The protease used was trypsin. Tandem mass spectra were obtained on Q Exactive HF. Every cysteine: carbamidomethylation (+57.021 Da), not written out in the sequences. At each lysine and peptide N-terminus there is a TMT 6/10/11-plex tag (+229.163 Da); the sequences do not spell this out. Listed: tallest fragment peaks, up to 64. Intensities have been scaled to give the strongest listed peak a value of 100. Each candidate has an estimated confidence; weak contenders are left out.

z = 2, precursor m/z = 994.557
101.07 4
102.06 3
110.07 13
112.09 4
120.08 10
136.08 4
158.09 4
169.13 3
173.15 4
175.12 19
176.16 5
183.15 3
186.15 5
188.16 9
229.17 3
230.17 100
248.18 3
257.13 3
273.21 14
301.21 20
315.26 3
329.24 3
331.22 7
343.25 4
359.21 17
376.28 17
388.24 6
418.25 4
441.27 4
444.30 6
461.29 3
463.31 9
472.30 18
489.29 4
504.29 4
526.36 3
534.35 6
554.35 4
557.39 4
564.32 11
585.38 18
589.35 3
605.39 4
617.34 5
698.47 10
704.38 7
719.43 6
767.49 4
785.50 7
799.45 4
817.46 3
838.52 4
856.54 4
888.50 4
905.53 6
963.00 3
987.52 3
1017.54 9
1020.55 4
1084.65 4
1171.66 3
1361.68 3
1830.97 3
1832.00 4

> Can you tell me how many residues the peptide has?
The peptide is 17 residues long.

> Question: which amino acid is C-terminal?
Arginine (R).

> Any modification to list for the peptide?
No, none.

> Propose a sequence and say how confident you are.
ASTQSLAEVLQQLGASR 99%

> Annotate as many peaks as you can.
- 175.12: y1
- 1171.66: y11
- 301.21: b1
- 388.24: b2
- 489.29: b3
- 617.34: b4
- 704.38: b5
- 817.46: b6
- 888.50: b7
- 1017.54: b8
- 158.09: y1-NH3
- 799.45: b6-H2O
- 273.21: a1
- 461.29: a3
- 589.35: a4
- 101.07: Imm-Q
- 102.06: Imm-E
- 112.09: Imm-R-NH3
- 230.17: tag ion